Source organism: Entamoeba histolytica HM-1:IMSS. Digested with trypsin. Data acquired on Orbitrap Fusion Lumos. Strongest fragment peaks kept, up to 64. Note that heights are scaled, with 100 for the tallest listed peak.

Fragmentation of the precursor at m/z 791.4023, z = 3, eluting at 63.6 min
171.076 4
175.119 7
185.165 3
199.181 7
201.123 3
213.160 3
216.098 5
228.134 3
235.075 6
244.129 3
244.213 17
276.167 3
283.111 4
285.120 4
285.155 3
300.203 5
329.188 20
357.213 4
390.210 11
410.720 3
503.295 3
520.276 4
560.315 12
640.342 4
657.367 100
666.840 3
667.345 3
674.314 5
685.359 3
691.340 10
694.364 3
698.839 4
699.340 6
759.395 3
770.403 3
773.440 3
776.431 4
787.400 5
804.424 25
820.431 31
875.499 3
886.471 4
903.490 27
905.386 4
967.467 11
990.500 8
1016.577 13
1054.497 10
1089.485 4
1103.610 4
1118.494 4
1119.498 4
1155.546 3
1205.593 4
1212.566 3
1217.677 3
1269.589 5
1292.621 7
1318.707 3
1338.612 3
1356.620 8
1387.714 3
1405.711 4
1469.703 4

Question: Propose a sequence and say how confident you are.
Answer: KDLYGNIVLSGGTSM(+15.99)YPGINTR
Probability: 99%

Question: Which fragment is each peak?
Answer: y1 +R at 175.119 | y2 +T at 276.167 | y3 +N at 390.210 | y4 +I at 503.295 | y5 +G at 560.315 | y6 +P at 657.367 | y6++ at 329.188 | y7 +Y at 820.431 | y7++ at 410.720 | y8 +M(+15.99) at 967.467 | y9 +S at 1054.497 | y10 +T at 1155.546 | y11 +G at 1212.566 | y12 +G at 1269.589 | y13 +S at 1356.620 | y14 +L at 1469.703 | b2 +KD at 244.129 | b3 +L at 357.213 | b4 +Y at 520.276 | b6 +GN at 691.340 | b7 +I at 804.424 | b8 +V at 903.490 | b9 +L at 1016.577 | b10 +S at 1103.610 | b13 +GGT at 1318.707 | y6-NH3 at 640.342 | y9-CH4SO at 990.500 | y12-CH4SO at 1205.593 | y13-CH4SO at 1292.621 | y13-H2O at 1338.612 | y14-CH4SO at 1405.711 | b6-NH3 at 674.314 | b7-NH3 at 787.400 | b8-NH3 at 886.471 | b14-H2O at 1387.714 | b14-H2O++ at 694.364 | a7 at 776.431 | a8 at 875.499 | int. IV-CO at 185.165 | int. LS at 201.123 | int. IV at 213.160 | int. NT at 216.098 | int. NI at 228.134 | int. SM(+15.99) at 235.075 | int. GNI at 285.155

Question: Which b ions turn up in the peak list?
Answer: b2, b3, b4, b6, b7, b8, b9, b10 and b13.